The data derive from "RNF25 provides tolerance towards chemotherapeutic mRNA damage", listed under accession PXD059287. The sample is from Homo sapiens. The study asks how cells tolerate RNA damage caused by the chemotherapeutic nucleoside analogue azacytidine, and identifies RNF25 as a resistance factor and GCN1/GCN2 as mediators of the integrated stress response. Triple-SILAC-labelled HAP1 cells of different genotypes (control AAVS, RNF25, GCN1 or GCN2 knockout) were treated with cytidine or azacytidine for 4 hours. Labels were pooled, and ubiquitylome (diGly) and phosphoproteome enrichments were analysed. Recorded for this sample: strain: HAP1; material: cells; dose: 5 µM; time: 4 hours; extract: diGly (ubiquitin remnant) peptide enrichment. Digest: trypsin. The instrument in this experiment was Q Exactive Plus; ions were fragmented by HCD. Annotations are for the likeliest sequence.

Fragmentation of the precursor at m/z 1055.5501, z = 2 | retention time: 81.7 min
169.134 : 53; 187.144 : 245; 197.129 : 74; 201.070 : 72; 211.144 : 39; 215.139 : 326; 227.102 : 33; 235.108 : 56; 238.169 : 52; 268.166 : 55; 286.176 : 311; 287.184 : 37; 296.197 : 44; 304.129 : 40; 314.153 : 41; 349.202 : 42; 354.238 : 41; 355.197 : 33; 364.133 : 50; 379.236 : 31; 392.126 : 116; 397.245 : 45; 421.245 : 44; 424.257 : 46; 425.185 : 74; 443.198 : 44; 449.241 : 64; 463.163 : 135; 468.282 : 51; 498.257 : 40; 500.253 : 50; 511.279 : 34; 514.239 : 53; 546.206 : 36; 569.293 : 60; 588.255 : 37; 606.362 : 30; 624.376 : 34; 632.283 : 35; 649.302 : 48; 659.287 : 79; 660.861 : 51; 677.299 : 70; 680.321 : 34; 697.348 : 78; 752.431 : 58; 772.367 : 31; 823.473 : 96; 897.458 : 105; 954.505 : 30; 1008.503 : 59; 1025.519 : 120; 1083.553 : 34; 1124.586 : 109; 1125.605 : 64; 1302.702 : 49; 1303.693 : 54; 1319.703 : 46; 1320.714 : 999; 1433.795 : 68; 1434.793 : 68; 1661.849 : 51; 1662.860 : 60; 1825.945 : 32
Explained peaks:
- y2, 238.169
- y4, 498.257
- y5, 569.293
- y6, 697.348
- y8, 897.458
- y9, 1025.519
- y10, 1124.586
- y12, 1320.714
- y12(2+), 660.861
- y13, 1433.795
- y14, 1661.849
- b2, 215.139
- b3, 286.176
- b4, 449.241
- b5, 677.299
- y3-H2O, 349.202
- y6-NH3, 680.321
- y9-NH3, 1008.503
- y12-H2O, 1302.702
- y12-NH3, 1303.693
- b2-H2O, 197.129
- b3-H2O, 268.166
- b5-H2O, 659.287
- b6-H2O, 772.367
- a2, 187.144
- a4, 421.245
- a5, 649.302
- int. IP, 211.144
- int. AY, 235.108
- int. PVV, 296.197
- int. YC[+125.0477]-CO, 364.133
- int. YC[+125.0477], 392.126
- int. PVVQ, 424.257
- int. AYC[+125.0477], 463.163
- y13+i, 1434.793
- y14+i, 1662.860
Proposed sequence: TLAYC[+125.0477]IPVVQSLQAMESK[+4.0251]
ID confidence: good, 90%
Taxon: Homo sapiens | Neutral mass: 2109.086 Da